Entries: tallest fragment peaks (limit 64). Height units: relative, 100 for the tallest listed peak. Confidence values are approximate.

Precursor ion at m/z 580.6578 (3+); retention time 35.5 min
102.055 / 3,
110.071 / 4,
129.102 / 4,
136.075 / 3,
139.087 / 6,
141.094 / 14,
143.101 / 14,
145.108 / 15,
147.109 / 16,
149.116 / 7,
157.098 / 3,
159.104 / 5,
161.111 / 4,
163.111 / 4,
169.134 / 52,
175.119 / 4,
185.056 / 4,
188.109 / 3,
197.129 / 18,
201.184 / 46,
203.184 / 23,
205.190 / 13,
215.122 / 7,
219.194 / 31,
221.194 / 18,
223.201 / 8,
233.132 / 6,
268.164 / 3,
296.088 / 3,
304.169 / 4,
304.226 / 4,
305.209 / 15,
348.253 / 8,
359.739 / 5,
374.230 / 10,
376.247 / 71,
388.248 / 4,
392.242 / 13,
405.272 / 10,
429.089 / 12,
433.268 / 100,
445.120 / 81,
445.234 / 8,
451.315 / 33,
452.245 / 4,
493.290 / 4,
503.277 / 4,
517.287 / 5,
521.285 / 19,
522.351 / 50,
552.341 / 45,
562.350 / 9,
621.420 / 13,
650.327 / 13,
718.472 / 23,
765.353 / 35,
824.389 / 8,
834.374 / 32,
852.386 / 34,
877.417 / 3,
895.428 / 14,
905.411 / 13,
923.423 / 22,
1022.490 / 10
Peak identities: 102.055 E immonium; 268.164 internal AVP; 305.209 tag ion; 359.739 y4^2; 392.242 b1; 451.315 y1; 493.290 a2; 503.277 b2-H2O; 521.285 b2; 522.351 y2; 621.420 y3; 650.327 b3; 718.472 y4; 765.353 b4; 824.389 a5; 834.374 b5-H2O; 852.386 b5; 895.428 a6; 905.411 b6-H2O; 923.423 b6; 1022.490 b7
Best candidate: [+304.2054]-SEEDSAVPVAK[+304.2054]
Confidence: 99%
Other contenders: n/a
Formula: C61[13C]14H126N18[15N]2O26 | Calculated monoisotopic mass: 1738.9563 Da | Error: -2.7 ppm | Matched intensity: 34% | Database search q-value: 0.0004 | Measured neutral mass: 1738.952 Da

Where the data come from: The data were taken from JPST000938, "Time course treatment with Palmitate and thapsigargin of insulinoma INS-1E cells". The sample was prepared from Rattus rattus. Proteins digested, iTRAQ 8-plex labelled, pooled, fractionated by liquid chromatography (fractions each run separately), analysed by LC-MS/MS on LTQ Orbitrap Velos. The sample: material: INS-1E insulinoma cells; strain: INS-1E. enzyme=trypsin. These are HCD spectra acquired on LTQ Orbitrap Velos.